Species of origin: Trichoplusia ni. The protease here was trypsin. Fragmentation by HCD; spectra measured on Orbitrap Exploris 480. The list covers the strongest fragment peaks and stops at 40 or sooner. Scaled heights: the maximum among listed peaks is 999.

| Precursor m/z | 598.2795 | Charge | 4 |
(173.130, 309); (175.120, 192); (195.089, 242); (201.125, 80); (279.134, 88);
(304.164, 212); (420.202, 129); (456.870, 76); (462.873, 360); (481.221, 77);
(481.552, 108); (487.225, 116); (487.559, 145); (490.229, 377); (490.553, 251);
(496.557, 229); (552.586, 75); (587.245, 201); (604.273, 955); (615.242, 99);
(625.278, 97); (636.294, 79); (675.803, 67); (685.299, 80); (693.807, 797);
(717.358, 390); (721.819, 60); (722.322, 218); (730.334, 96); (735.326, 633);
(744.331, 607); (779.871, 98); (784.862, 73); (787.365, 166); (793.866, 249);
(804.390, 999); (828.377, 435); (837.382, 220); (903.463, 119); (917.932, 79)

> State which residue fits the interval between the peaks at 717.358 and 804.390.
The distance between the peaks is 87.032, which fits the residue mass of serine (S), 87.032.

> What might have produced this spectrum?
HGPQHSMRPENDTVSLNGEER
Est. probability: 99%

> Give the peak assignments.
173.13: internal TV-CO
175.12: y1
195.09: b2
201.13: internal TV
279.13: b5++
304.16: y2
420.20: b4
462.87: b12+++
490.23: y4
496.56: b13+++
587.25: y5-NH3
604.27: y5
636.29: b11++
685.30: b12-NH3++
693.81: b12++
717.36: y6
735.33: b13-H2O++
744.33: b13++
784.86: b14-H2O++
787.37: y7-NH3
793.87: b14++
804.39: y7
828.38: b15-H2O++
837.38: b15++
903.46: y8

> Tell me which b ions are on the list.
b2, b4, b5, b11, b12, b13, b14 and b15.

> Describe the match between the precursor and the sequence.
Using the theoretical m/z of 598.2780, one obtains an error of +2.5 ppm.

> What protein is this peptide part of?
La-related protein 1-like (LOC113508673, A0A7E5X2W4), residues 333 to 353.